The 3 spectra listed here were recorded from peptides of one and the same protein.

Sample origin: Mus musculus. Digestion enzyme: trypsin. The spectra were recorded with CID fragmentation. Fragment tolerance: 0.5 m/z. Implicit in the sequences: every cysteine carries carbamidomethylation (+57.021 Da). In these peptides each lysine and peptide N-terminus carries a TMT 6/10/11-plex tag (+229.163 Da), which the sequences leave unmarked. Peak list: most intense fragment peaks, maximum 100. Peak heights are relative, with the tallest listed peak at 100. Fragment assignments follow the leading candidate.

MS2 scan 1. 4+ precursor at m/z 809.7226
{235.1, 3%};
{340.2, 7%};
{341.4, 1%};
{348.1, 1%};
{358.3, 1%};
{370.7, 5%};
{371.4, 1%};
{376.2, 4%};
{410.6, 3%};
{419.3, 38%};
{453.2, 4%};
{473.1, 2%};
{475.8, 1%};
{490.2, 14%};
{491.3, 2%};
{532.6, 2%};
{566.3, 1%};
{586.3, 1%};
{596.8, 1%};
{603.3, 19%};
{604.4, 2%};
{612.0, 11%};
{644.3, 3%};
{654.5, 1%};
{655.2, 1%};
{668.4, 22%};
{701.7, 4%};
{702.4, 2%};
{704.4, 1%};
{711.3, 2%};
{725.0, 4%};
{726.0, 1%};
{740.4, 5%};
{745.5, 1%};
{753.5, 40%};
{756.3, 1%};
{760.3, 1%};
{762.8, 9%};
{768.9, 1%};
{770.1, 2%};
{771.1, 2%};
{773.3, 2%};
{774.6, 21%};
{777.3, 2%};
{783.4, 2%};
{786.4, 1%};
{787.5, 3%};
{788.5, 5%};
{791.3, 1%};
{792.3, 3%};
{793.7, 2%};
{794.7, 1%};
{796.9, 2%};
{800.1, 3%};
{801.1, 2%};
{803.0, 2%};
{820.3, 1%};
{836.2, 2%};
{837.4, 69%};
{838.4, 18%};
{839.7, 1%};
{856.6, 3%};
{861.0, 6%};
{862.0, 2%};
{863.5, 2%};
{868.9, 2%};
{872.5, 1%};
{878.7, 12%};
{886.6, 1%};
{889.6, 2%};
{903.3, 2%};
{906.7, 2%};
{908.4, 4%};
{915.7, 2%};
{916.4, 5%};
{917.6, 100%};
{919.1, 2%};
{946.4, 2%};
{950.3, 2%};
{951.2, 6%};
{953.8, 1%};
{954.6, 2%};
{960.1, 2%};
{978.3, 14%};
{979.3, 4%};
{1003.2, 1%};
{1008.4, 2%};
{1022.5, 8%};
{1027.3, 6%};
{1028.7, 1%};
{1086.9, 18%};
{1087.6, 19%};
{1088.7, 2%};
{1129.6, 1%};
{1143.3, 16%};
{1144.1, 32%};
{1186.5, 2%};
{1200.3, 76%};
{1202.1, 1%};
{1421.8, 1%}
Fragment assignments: y1 376.2; y2 490.2; y3 603.3; y4 740.4; y4++ 370.7; y5 837.4; y5++ 419.3; y15++ 951.2; y16+++ 753.5; b6 863.5; b7 978.3; b8++ 668.4; b12++ 861.0; b13++ 917.6; b15++ 1022.5; b16++ 1087.6; b17++ 1144.1; b18++ 1200.3; b20+++ 878.7; b13-H2O++ 908.4; y2 isotope 491.3; y3 isotope 604.4; y5 isotope 838.4; b7 isotope 979.3
Interpretation: QGSFTIDKPSSNIPIELIPHINK
Confidence: 99%

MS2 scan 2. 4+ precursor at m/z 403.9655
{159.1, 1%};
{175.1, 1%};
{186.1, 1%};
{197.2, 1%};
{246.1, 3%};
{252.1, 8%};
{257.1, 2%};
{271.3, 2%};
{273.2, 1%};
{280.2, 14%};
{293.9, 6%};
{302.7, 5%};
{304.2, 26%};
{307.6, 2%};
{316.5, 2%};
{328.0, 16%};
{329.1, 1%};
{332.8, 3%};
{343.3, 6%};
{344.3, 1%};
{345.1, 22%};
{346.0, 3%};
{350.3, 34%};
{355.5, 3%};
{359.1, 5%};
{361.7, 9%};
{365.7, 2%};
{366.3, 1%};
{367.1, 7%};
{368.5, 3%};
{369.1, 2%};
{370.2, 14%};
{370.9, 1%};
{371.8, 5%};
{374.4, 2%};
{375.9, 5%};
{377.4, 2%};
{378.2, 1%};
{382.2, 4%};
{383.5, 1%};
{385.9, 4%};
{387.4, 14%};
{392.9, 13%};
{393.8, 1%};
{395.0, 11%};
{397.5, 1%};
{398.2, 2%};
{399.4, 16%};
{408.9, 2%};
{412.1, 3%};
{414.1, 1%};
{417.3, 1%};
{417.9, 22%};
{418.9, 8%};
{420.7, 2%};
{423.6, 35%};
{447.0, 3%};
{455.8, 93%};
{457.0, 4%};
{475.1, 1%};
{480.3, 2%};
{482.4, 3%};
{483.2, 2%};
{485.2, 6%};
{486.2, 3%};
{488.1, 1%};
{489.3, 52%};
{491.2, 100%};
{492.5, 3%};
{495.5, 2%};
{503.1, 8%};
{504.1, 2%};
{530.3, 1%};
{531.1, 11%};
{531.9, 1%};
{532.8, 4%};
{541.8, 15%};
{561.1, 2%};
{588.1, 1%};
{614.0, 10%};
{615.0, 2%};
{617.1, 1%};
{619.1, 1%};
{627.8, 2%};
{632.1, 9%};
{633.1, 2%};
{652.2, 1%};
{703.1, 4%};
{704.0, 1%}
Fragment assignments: y2 246.1; y3 359.1; y6++ 387.4; y7++ 455.8; y7+++ 304.2; y8++ 491.2; y8+++ 328.0; y9++ 541.8; y9+++ 361.7; y10+++ 423.6; b1 345.1; b2 531.1; b3 632.1; b4 703.1; b5++ 420.7; b3-H2O 614.0; a2 503.1; prec-H2O++++ 399.4; b2 isotope 531.9; b3-H2O isotope 615.0; b3 isotope 633.1; b4 isotope 704.0
Interpretation: DWTAHREEIAR
Confidence: 99%

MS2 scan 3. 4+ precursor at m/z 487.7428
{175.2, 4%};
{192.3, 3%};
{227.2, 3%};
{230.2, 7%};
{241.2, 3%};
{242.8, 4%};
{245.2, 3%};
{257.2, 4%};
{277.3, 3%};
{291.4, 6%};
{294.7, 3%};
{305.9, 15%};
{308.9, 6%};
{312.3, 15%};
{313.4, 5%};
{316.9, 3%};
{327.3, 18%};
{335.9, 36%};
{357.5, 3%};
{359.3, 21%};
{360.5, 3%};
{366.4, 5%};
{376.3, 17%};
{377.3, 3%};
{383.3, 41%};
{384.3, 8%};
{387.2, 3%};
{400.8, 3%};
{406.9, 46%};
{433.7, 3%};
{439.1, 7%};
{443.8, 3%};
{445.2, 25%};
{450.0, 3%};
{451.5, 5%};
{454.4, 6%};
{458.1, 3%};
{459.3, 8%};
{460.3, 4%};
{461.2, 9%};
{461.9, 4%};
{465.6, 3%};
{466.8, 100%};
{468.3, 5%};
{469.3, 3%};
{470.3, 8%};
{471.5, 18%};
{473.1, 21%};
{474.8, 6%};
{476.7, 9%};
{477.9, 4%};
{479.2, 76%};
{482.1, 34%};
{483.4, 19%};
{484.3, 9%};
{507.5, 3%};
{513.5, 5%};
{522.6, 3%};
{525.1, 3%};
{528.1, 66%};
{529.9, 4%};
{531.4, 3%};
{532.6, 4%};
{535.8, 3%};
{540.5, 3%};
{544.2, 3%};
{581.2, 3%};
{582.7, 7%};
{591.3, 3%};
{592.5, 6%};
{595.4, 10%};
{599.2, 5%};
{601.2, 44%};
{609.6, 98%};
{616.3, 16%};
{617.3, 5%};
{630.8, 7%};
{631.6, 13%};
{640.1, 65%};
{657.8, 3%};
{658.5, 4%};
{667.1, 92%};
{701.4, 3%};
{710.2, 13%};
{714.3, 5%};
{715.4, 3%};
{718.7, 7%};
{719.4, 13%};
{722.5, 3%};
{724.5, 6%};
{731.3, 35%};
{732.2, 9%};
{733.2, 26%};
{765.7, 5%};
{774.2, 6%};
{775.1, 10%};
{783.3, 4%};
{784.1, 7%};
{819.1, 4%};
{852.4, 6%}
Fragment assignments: y1 175.2; y2 312.3; y3 383.3; y5++ 335.9; y7++ 471.5; y8++ 528.1; y9++ 609.6; y9+++ 406.9; y10++ 667.1; y10+++ 445.2; b1 359.3; b3 616.3; b8++ 640.1; b9++ 733.2; b2-NH3 470.3; b4 or y11++ 731.3; prec-H2O++++ 483.4; b1 isotope 360.5; y3 isotope 384.3; b3 isotope 617.3
Interpretation: EQEDYIRDWTAHR
Confidence: 99%

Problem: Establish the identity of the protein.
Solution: Centrosomal protein of 170 kDa (Cep170, Q6A065).